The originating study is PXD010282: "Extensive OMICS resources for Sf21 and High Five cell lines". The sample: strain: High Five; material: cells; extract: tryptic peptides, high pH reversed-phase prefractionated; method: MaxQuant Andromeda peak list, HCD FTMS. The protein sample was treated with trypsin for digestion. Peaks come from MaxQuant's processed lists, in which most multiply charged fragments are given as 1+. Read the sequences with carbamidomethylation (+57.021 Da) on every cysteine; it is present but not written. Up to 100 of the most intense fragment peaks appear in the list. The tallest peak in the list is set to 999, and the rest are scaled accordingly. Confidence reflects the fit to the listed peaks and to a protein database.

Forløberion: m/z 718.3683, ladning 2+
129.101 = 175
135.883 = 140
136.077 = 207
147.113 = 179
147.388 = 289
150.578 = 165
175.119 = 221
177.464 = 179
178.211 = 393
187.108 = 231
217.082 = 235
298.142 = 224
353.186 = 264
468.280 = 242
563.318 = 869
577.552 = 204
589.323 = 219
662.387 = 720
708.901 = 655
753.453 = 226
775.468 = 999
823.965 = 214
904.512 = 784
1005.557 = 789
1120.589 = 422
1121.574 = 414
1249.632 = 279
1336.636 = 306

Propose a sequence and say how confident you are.
VSEDTELVSTLSR
Est. probability: 99%
Close rivals: none

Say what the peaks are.
  175.119 y1 +R
  563.318 y5
  662.387 y6 +V
  775.468 y7 +L
  904.512 y8 +E
  1005.557 y9 +T
  1120.589 y10 +D
  1249.632 y11 +E
  187.108 b2 +VS
  298.142 b3-18
  217.082 internal SE